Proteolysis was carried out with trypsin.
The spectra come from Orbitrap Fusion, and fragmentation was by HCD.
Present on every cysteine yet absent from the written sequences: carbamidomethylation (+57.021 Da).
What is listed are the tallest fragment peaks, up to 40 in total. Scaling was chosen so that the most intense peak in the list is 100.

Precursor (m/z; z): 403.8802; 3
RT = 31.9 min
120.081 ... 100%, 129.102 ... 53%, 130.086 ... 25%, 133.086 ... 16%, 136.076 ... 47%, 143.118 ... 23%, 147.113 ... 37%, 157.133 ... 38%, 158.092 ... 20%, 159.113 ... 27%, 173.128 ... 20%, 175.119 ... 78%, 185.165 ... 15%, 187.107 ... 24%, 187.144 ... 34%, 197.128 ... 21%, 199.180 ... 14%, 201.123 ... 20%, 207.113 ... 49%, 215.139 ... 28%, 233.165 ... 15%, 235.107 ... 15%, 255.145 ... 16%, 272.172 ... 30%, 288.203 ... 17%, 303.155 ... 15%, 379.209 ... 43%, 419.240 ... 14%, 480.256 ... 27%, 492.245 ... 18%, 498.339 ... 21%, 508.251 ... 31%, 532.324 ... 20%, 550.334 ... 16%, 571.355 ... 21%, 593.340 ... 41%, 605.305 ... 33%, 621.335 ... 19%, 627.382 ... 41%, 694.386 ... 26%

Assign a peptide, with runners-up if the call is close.
1) KAYEIPEFGR: 0.99

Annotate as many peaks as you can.
120.08 is Imm-F, 136.08 is Imm-Y, 158.09 is y1-NH3, 175.12 is y1, 303.16 is y5++, 379.21 is y3, 492.25 is b4, 508.25 is y4, 605.31 is y5

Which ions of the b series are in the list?
b4.

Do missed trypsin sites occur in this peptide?
The sequence shows 1: after K1.